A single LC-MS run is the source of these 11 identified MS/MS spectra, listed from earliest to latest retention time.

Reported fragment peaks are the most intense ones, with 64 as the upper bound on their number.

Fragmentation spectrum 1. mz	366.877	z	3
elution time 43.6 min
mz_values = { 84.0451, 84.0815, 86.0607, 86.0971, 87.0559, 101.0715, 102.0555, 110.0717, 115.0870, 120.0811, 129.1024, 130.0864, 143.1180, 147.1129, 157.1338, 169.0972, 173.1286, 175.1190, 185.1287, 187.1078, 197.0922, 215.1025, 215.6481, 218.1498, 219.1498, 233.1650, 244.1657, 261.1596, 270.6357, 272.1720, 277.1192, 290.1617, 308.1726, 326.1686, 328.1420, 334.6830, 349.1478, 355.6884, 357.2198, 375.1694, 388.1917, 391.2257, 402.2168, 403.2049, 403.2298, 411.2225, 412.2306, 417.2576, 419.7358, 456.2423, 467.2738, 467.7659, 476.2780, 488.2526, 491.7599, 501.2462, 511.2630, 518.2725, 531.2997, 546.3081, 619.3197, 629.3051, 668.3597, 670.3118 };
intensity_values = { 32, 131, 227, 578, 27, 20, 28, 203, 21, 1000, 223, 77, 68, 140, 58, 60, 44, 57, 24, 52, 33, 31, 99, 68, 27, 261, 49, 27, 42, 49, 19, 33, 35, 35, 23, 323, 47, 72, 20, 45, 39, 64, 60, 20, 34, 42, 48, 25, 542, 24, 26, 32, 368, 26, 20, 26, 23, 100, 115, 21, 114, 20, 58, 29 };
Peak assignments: 147.1129 y1 | 417.2576 y3 | 531.2997 y4 | 668.3597 y5 | 334.6830 y5(2+) | 391.2257 y6(2+) | 419.7358 y7(2+) | 476.2780 y8(2+) | 261.1596 b2 | 129.1024 y1-18 | 130.0864 y1-17 | 326.1686 y5-17(2+) | 411.2225 y7-17(2+) | 467.7659 y8-17(2+) | 233.1650 a2 | 308.1726 int GLH | 84.0815 imm. K-17 | 86.0971 imm. L/I | 87.0559 imm. N | 110.0717 imm. H | 120.0811 imm. F
What it could be:
1. FLGLHNNRK (confidence 0.99)
Matched intensity: 69%
Observed mass: 1097.609 Da

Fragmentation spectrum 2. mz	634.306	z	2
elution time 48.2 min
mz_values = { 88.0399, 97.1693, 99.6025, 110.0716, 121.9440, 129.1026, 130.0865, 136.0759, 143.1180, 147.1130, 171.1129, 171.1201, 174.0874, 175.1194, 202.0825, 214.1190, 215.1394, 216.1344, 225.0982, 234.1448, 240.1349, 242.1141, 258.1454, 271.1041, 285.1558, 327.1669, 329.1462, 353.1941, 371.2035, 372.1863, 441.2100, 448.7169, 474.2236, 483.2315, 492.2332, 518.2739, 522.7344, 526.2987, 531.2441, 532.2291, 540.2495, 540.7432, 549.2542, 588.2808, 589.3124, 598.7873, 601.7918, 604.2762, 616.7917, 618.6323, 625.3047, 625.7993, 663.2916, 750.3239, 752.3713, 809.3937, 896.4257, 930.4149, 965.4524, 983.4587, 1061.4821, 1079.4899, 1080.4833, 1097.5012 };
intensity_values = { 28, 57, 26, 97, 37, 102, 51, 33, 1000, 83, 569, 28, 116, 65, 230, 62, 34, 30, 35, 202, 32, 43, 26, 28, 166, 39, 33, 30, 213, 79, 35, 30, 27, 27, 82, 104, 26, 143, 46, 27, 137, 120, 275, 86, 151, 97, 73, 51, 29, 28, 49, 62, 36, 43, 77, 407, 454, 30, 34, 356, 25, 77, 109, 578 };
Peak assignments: 147.1130 y1 | 234.1448 y2 | 371.2035 y3 | 518.2739 y4 | 589.3124 y5 | 752.3713 y6 | 809.3937 y7 | 896.4257 y8 | 448.7169 y8(2+) | 983.4587 y9 | 492.2332 y9(2+) | 1097.5012 y10 | 549.2542 y10(2+) | 598.7873 y11(2+) | 171.1129 b2 | 285.1558 b3 | 372.1863 b4 | 129.1026 y1-18 | 130.0865 y1-17 | 216.1344 y2-18 | 353.1941 y3-18 | 965.4524 y9-18 | 483.2315 y9-18(2+) | 1079.4899 y10-18 | 1080.4833 y10-17 | 540.2495 y10-18(2+) | 540.7432 y10-17(2+) | 441.2100 b5-18 | 143.1180 a2 | 625.3047 parent-18(2+) | 625.7993 parent-17(2+) | 174.0874 int NS-28 | 202.0825 int NS | 214.1190 int VN | 225.0982 int HS | 110.0716 imm. H | 136.0759 imm. Y
What it could be:
1. AVNSSGYAFHSK (confidence 0.99)
Matched intensity: 85%
Observed mass: 1266.597 Da

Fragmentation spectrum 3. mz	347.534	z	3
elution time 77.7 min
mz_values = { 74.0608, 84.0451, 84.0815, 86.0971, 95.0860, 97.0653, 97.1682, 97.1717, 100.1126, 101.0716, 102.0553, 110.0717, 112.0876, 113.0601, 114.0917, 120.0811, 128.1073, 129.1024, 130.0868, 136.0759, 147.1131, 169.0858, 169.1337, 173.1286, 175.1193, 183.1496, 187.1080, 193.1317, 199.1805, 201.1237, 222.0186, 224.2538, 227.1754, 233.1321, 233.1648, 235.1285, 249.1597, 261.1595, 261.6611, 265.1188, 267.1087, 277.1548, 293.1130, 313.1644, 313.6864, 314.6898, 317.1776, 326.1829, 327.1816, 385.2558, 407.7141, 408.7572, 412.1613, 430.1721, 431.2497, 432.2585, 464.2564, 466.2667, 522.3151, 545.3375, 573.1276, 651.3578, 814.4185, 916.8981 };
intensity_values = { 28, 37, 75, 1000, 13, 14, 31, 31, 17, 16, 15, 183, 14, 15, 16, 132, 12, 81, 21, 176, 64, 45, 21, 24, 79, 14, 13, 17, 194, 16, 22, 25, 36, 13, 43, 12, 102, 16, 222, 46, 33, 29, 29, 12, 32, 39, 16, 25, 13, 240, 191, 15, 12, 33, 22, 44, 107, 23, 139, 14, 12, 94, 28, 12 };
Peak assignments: 175.1193 y1 | 385.2558 y3 | 193.1317 y3(2+) | 522.3151 y4 | 261.6611 y4(2+) | 651.3578 y5 | 326.1829 y5(2+) | 814.4185 y6 | 407.7141 y6(2+) | 464.2564 y7(2+) | 227.1754 b2 | 317.1776 y5-18(2+) | 199.1805 a2 | 249.1597 int LY-28 | 265.1188 int YE-28 | 267.1087 int EH | 277.1548 int LY | 293.1130 int YE | 412.1613 int YEH-18 | 430.1721 int YEH | 84.0451 imm. E-18 | 86.0971 imm. L/I | 102.0553 imm. E | 110.0717 imm. H | 112.0876 imm. R-17 | 136.0759 imm. Y
What it could be:
1. LLYEHPLR (confidence 0.99)
Matched intensity: 74%
Observed mass: 1039.580 Da

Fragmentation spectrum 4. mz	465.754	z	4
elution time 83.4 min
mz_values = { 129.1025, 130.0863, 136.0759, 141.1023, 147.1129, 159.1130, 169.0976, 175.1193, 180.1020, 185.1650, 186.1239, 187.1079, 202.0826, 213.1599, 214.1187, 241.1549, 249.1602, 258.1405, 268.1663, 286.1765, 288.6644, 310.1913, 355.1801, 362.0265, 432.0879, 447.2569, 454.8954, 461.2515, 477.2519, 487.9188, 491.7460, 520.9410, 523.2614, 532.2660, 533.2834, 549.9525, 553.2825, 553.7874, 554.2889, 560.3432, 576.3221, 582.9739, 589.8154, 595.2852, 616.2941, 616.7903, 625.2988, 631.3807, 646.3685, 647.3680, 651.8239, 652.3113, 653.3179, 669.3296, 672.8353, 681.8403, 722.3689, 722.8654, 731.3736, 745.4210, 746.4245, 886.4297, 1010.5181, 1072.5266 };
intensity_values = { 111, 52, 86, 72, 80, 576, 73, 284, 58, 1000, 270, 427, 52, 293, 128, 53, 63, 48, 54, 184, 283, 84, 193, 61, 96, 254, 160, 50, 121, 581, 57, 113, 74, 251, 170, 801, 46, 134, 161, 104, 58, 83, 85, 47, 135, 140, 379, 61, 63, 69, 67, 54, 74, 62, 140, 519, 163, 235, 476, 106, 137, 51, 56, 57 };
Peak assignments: 175.1193 y1 | 576.3221 y5 | 288.6644 y5(2+) | 532.2660 y9(2+) | 355.1801 y9(3+) | 625.2988 y11(2+) | 681.8403 y12(2+) | 454.8954 y12(3+) | 731.3736 y13(2+) | 487.9188 y13(3+) | 520.9410 y14(3+) | 549.9525 y15(3+) | 582.9739 y16(3+) | 213.1599 b2 | 523.2614 y9-18(2+) | 616.2941 y11-18(2+) | 616.7903 y11-17(2+) | 672.8353 y12-18(2+) | 722.3689 y13-18(2+) | 722.8654 y13-17(2+) | 185.1650 a2 | 461.2515 parent-18(4+) | 159.1130 int VS-28 | 169.0976 int VS-18 | 187.1079 int VS | 268.1663 int VSV-18 | 286.1765 int VSV
What it could be:
1. LVSVVIADSREDSASRR (confidence 0.99)
Matched intensity: 70%
Observed mass: 1858.987 Da

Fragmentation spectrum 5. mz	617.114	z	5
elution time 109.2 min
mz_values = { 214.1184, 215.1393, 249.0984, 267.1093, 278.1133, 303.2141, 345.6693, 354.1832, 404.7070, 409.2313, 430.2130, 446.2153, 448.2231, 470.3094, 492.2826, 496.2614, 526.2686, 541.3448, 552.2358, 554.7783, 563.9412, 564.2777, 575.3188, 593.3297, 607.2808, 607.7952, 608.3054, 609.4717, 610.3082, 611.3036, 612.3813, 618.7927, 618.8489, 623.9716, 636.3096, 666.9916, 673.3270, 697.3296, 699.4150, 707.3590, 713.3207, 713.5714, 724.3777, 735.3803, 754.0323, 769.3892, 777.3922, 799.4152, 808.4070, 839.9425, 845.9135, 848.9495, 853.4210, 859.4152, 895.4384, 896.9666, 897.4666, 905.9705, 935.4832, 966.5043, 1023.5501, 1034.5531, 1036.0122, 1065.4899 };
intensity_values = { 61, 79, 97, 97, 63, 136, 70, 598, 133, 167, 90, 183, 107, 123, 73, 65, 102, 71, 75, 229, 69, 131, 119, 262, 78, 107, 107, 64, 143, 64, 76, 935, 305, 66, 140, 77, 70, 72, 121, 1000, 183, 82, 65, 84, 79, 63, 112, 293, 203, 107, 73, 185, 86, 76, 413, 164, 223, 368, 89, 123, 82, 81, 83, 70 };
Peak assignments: 409.2313 y3 | 496.2614 y4 | 610.3082 y5 | 707.3590 y6 | 354.1832 y6(2+) | 808.4070 y7 | 404.7070 y7(2+) | 895.4384 y8 | 448.2231 y8(2+) | 526.2686 y10(2+) | 554.7783 y11(2+) | 636.3096 y12(2+) | 492.2826 b4 | 593.3297 b5 | 935.4832 b9 | 1034.5531 b10 | 799.4152 b15(2+) | 848.9495 b16(2+) | 905.9705 b17(2+) | 345.6693 y6-17(2+) | 575.3188 b5-18 | 839.9425 b16-18(2+) | 896.9666 b17-18(2+) | 1036.0122 b20-17(2+) | 214.1184 int VN | 278.1133 int NY | 564.2777 int PHTVE | 897.4666 b17-18(2+) iso1
What it could be:
1. KVTYTPTSGVPHTVEVNYGGVSTPNSPHR (confidence 0.99)
Matched intensity: 57%
Observed mass: 3080.534 Da

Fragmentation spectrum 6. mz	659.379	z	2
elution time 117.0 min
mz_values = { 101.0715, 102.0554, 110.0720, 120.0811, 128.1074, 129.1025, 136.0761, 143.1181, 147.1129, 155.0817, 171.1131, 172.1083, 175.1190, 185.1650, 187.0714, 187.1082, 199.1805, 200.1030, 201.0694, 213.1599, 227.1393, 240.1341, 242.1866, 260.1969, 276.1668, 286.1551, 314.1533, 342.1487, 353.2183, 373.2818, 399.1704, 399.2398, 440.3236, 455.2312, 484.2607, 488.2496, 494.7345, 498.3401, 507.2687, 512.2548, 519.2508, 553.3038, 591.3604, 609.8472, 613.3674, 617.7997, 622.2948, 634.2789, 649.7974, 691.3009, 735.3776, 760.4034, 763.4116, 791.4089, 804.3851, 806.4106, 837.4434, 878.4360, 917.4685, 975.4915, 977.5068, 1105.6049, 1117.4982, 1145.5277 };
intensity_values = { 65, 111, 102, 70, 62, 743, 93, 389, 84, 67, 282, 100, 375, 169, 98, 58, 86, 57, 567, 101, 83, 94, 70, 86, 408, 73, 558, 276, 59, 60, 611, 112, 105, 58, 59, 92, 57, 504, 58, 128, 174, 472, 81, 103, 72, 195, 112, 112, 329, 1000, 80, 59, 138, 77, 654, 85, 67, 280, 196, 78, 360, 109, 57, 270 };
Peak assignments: 175.1190 y1 | 591.3604 y5 | 763.4116 y7 | 878.4360 y8 | 977.5068 y9 | 1105.6049 y10 | 553.3038 y10(2+) | 609.8472 y11(2+) | 213.1599 b2 | 440.3236 b4 | 185.1650 a2 | 120.0811 imm. F
What it could be:
1. VLKVDGDFVAVR (confidence 0.99)
Matched intensity: 19%
Observed mass: 1316.743 Da
Likely co-fragmented peptide: AVC[+125.0477]LIGDQDTR, 2+, precursor 658.32. Ions: 171.1131 b2 | 276.1668 y2 | 399.1704 b3 | 512.2548 b4 | 519.2508 y4 | 634.2789 y5 | 691.3009 y6 | 804.3851 y7 | 917.4685 y8 | 1145.5277 y9

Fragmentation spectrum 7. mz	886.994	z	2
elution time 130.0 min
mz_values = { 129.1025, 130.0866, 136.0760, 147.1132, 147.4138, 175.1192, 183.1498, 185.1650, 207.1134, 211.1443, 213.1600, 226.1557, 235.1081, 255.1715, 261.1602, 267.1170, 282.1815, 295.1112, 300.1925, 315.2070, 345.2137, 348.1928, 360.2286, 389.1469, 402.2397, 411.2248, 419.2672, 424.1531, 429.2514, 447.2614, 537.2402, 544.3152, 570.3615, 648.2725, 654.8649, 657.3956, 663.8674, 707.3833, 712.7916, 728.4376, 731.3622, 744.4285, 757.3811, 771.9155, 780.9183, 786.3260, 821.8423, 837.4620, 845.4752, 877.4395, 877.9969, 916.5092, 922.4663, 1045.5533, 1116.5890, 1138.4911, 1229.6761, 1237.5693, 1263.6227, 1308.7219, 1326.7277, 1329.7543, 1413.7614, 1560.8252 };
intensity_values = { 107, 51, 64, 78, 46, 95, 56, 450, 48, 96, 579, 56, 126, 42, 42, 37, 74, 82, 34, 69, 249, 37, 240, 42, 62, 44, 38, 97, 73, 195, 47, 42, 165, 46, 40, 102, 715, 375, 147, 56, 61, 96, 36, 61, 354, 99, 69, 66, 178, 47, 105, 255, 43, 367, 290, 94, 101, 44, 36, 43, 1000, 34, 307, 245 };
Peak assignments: 147.1132 y1 | 345.2137 y3 | 570.3615 y5 | 744.4285 y7 | 845.4752 y8 | 916.5092 y9 | 1045.5533 y10 | 1229.6761 y12 | 1326.7277 y13 | 663.8674 y13(2+) | 1413.7614 y14 | 707.3833 y14(2+) | 1560.8252 y15 | 780.9183 y15(2+) | 837.4620 y16(2+) | 213.1600 b2 | 360.2286 b3 | 447.2614 b4 | 544.3152 b5 | 657.3956 b6 | 728.4376 b7 | 1116.5890 b11 | 129.1025 y1-18 | 130.0866 y1-17 | 1308.7219 y13-18 | 654.8649 y13-18(2+) | 771.9155 y15-18(2+) | 429.2514 b4-18 | 185.1650 a2 | 419.2672 a4 | 877.9969 parent-18(2+) | 183.1498 int PL-28 | 207.1134 int FS-28 | 211.1443 int PL | 226.1557 int PK | 235.1081 int FS | 261.1602 int LF | 282.1815 int PLA | 348.1928 int LFS | 411.2248 int PLAE
What it could be:
1. VLFSPLAEATSSPKPTK (confidence 0.99)
Matched intensity: 84%
Observed mass: 1771.973 Da

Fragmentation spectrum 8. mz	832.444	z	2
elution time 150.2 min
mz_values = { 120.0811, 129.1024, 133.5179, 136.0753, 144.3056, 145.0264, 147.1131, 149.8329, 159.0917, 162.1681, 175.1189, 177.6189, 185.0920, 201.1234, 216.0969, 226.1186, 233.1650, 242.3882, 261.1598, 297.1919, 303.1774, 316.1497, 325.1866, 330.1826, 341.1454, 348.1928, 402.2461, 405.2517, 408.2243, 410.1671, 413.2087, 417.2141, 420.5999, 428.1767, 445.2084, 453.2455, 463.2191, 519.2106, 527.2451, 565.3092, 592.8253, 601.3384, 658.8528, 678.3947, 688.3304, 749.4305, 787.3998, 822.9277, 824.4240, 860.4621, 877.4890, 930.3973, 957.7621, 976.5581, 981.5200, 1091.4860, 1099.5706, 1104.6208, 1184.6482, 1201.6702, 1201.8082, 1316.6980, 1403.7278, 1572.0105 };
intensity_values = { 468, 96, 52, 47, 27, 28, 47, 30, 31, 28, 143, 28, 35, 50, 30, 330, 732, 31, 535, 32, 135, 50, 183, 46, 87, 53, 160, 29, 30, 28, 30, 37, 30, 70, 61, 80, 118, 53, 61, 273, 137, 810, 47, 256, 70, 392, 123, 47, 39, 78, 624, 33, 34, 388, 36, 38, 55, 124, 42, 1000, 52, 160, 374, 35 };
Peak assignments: 175.1189 y1 | 303.1774 y2 | 402.2461 y3 | 565.3092 y4 | 678.3947 y5 | 749.4305 y6 | 877.4890 y7 | 976.5581 y8 | 1104.6208 y9 | 1201.6702 y10 | 601.3384 y10(2+) | 1316.6980 y11 | 658.8528 y11(2+) | 1403.7278 y12 | 261.1598 b2 | 348.1928 b3 | 463.2191 b4 | 688.3304 b6 | 787.3998 b7 | 1099.5706 b10 | 860.4621 y7-17 | 1184.6482 y10-17 | 592.8253 y10-17(2+) | 330.1826 b3-18 | 445.2084 b4-18 | 233.1650 a2 | 201.1234 int LS | 226.1186 int PQ | 316.1497 int LSD | 325.1866 int PQV | 341.1454 int DPQ | 428.1767 int SDPQ | 453.2455 int PQVQ | 120.0811 imm. F | 136.0753 imm. Y
What it could be:
1. FLSDPQVQALYVQR (confidence 0.99)
Matched intensity: 88%
Observed mass: 1662.873 Da

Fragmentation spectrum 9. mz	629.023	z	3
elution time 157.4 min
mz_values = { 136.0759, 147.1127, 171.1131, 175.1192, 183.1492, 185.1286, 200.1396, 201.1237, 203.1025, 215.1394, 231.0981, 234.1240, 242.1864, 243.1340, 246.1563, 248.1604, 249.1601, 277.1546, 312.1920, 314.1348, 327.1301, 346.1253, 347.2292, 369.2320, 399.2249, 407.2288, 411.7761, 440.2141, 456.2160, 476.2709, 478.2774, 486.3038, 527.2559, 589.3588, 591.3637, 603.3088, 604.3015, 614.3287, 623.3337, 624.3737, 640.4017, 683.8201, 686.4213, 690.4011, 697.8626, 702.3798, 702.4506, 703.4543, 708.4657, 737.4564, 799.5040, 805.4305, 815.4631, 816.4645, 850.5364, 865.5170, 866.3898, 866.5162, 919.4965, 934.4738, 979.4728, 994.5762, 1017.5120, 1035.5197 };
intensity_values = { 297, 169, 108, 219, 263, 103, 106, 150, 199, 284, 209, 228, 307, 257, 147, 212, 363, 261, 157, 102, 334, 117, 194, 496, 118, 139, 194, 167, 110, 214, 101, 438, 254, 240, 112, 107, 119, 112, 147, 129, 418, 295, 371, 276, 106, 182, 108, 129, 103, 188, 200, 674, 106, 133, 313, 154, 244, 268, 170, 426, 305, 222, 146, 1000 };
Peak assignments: 147.1127 y1 | 248.1604 y2 | 347.2292 y3 | 476.2709 y4 | 589.3588 y5 | 690.4011 y6 | 805.4305 y7 | 934.4738 y8 | 1035.5197 y9 | 623.3337 y11(2+) | 242.1864 b2 | 640.4017 b6 | 737.4564 b7 | 369.2320 b7(2+) | 850.5364 b8 | 1017.5120 y9-18 | 614.3287 y11-18(2+) | 312.1920 b6-17(2+) | 346.1253 int TED | 399.2249 int VGLE
What it could be:
1. LKVGLEPITEDTLEVTK (confidence 0.99)
Matched intensity: 41%
Observed mass: 1884.047 Da

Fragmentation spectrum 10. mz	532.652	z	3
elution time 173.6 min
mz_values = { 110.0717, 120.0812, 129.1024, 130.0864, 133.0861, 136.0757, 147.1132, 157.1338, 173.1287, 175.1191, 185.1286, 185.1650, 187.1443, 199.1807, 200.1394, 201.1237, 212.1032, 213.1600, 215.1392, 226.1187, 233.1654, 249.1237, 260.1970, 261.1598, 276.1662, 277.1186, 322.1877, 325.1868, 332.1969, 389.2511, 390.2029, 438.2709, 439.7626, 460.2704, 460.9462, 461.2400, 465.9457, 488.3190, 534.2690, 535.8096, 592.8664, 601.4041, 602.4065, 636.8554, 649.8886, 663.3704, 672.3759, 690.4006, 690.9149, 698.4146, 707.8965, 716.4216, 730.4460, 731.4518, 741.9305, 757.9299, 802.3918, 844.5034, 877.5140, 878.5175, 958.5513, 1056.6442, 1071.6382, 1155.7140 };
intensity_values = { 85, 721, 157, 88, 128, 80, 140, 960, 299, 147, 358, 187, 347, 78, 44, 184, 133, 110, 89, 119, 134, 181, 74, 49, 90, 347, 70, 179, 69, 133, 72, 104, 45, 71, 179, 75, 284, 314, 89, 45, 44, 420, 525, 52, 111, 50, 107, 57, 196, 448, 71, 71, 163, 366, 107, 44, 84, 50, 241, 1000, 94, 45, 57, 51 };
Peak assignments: 147.1132 y1 | 260.1970 y2 | 716.4216 y6 | 958.5513 y8 | 1071.6382 y9 | 592.8664 y10(2+) | 649.8886 y11(2+) | 698.4146 y12(2+) | 465.9457 y12(3+) | 741.9305 y13(2+) | 201.1237 b2 | 129.1024 y1-18 | 130.0864 y1-17 | 173.1287 a2
What it could be:
1. LSPNLINKIDEVIK (confidence 0.99)
Matched intensity: 19%
Observed mass: 1594.934 Da
Likely co-fragmented peptide: AIFEIVLTR, 2+, precursor 531.32. Ions: 175.1191 y1 | 185.1286 b2 | 276.1662 y2 | 332.1969 b3 | 389.2511 y3 | 461.2400 b4 | 488.3190 y4 | 601.4041 y5 | 730.4460 y6 | 877.5140 y7

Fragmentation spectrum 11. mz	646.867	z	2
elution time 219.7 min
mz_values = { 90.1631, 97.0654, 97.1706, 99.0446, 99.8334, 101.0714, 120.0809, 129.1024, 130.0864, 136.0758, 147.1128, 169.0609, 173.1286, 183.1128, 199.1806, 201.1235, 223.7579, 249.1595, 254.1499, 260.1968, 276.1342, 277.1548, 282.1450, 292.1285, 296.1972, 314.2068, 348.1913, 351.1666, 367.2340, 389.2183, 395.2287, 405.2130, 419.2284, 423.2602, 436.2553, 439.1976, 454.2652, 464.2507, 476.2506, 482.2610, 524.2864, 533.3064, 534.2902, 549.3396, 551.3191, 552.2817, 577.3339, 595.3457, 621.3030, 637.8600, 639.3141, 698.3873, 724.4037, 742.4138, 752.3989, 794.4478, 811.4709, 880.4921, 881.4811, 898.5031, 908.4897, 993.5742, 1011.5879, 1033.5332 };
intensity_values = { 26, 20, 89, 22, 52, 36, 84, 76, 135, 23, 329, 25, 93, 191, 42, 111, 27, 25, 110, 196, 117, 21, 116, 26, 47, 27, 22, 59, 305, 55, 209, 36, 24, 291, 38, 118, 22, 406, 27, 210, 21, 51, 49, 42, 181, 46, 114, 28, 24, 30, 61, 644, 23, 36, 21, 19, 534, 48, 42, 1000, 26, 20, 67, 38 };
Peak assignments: 147.1128 y1 | 260.1968 y2 | 423.2602 y3 | 551.3191 y4 | 698.3873 y5 | 811.4709 y6 | 898.5031 y7 | 1011.5879 y8 | 169.0609 b2 | 282.1450 b3 | 395.2287 b4 | 482.2610 b5 | 595.3457 b6 | 742.4138 b7 | 1033.5332 b9 | 129.1024 y1-18 | 130.0864 y1-17 | 533.3064 y4-18 | 534.2902 y4-17 | 794.4478 y6-17 | 880.4921 y7-18 | 881.4811 y7-17 | 993.5742 y8-18 | 464.2507 b5-18 | 577.3339 b6-18 | 724.4037 b7-18 | 254.1499 a3 | 367.2340 a4 | 454.2652 a5 | 637.8600 parent-18(2+) | 173.1286 int LS-28 | 183.1128 int LS-18 | 201.1235 int LS | 249.1595 int YL-28 | 276.1342 int FQ | 277.1548 int YL | 292.1285 int QY | 296.1972 int LLS-18 | 314.2068 int LLS | 348.1913 int SLF | 389.2183 int LFQ | 405.2130 int QYL | 439.1976 int FQY | 476.2506 int SLFQ | 552.2817 int LFQY | 101.0714 imm. Q | 120.0809 imm. F | 136.0758 imm. Y
What it could be:
1. [-17.0265]-QGLLSLFQYLK (confidence 0.99)
Matched intensity: 92%
Observed mass: 1291.719 Da

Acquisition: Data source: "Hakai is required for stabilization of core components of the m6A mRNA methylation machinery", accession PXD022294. The sample was taken from Drosophila melanogaster. Sample conditions: strain: S2R+; material: cells; genotype: control knockdown (lacZ dsRNA). Digest: trypsin. Acquisition details: instrument Q Exactive Plus, fragmentation HCD.